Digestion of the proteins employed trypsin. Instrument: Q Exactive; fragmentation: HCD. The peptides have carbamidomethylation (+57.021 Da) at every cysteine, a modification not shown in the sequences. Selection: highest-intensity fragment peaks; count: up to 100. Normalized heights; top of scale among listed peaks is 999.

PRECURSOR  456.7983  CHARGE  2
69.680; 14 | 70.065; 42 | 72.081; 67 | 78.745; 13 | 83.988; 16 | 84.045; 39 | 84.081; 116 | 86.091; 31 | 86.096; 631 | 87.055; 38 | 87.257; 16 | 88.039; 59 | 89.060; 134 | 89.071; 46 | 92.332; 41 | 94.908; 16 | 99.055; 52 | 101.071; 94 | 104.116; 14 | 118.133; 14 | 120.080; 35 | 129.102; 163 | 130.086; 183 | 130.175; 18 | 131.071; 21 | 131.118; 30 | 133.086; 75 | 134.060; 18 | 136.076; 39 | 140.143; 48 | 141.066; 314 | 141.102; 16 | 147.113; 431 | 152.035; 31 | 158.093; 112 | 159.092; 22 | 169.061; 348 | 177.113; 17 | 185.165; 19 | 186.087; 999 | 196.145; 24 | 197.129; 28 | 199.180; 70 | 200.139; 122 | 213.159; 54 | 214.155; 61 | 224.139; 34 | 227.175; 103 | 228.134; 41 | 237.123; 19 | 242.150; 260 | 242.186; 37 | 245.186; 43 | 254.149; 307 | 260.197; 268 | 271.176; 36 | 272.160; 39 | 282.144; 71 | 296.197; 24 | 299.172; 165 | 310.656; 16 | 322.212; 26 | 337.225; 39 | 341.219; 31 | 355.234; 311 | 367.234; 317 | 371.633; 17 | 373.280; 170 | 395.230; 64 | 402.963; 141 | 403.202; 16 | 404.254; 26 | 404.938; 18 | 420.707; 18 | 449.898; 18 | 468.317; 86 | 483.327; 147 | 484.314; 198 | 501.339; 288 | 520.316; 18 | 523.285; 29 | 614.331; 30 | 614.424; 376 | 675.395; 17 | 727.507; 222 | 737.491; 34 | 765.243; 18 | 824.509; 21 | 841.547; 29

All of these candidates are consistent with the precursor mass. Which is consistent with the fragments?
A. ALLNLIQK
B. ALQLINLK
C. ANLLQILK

Selected: C, ANLLQILK.

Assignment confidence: very high
Ion assignments: immonium Q-NH3 at 84.05; immonium K-NH3 at 84.08; immonium L/I at 86.10; immonium N at 87.06; immonium Q at 101.07; y1-H2O at 129.10; y1-NH3 at 130.09; y1 at 147.11; a2 at 158.09; b2-NH3 at 169.06; b2 at 186.09; internal LL-CO at 199.18; internal NL-CO at 200.14; internal LQ-CO at 214.16; internal LL at 227.18; internal NL at 228.13; internal LQ at 242.15; y2-H2O at 242.19; y2 at 260.20; a3 at 271.18; b3-NH3 at 282.14; b3 at 299.17; internal NLL at 341.22; internal LLQ at 355.23; y3 at 373.28; b4-NH3 at 395.23; internal LLQI at 468.32; y4-H2O at 483.33; y4-NH3 at 484.31; y4 at 501.34; b5-NH3 at 523.29; y5 at 614.42; y6 at 727.51; y7 at 841.55